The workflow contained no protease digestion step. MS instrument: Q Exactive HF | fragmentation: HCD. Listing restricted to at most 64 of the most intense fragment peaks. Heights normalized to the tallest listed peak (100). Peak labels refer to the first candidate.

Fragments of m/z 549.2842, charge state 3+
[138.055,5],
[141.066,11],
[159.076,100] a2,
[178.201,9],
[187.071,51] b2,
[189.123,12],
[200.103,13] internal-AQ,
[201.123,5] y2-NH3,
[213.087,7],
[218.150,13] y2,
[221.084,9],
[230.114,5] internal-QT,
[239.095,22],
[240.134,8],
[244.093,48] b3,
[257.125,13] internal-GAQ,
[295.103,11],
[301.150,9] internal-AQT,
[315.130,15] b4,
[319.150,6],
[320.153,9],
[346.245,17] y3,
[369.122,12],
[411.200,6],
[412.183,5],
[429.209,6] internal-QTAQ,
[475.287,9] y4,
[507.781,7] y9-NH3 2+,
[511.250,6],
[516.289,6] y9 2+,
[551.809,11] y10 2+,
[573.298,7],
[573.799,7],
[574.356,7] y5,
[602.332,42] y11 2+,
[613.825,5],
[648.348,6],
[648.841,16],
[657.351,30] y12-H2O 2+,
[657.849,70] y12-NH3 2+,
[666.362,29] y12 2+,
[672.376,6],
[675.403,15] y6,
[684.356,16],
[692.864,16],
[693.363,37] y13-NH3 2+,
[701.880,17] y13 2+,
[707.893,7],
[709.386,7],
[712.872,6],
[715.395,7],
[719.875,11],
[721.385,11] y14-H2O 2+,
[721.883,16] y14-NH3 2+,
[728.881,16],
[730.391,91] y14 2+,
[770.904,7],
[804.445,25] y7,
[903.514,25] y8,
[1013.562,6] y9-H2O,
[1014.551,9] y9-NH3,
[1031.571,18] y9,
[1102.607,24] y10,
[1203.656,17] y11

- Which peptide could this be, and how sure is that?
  {"DAGAQTAQVETVEKKA": "confident"}

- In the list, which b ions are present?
  b2, b3 and b4.